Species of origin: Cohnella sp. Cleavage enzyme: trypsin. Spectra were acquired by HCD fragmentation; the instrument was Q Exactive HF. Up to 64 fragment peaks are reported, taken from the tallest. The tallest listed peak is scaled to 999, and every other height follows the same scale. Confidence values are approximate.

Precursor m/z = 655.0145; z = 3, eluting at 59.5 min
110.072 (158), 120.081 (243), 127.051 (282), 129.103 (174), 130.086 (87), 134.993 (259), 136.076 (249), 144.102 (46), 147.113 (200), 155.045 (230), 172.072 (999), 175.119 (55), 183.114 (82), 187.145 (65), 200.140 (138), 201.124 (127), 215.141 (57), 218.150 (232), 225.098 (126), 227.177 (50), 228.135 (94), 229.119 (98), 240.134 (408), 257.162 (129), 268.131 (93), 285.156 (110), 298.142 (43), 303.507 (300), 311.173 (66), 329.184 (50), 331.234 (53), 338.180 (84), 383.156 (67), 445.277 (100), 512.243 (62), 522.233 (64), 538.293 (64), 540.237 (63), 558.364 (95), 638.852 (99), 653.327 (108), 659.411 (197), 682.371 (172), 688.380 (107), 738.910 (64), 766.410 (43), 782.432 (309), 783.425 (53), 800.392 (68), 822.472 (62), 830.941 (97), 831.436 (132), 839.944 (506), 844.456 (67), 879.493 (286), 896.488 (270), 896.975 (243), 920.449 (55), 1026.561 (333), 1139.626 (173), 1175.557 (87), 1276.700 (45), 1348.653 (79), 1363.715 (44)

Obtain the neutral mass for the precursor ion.
Applying (m/z − 1.00728) × 3 yields 1962.022 Da.

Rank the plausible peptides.
  GNIDSISHLFGYTINIAK (firm, 99%)

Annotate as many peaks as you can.
110.072 → H immonium
120.081 → F immonium
129.103 → y1-H2O
130.086 → y1-NH3
136.076 → Y immonium
147.113 → y1
155.045 → b2-NH3
172.072 → b2
187.145 → int. TI-CO
200.140 → y2-H2O
201.124 → y2-NH3
215.141 → int. TI
218.150 → y2
225.098 → int. SH
228.135 → int. NI
229.119 → int. ID
257.162 → a3
268.131 → b3-NH3
285.156 → b3
311.173 → int. TIN-H2O
329.184 → int. TIN
331.234 → y3
338.180 → int. ISH
383.156 → b4-NH3
445.277 → y4
558.364 → y5
638.852 → y11++
659.411 → y6
682.371 → y12++
738.910 → y13++
782.432 → y14++
822.472 → y7
830.941 → y15-H2O++
831.436 → y15-NH3++
839.944 → y15++
879.493 → y8
896.488 → y16++
920.449 → b9-NH3
1026.561 → y9
1276.700 → y11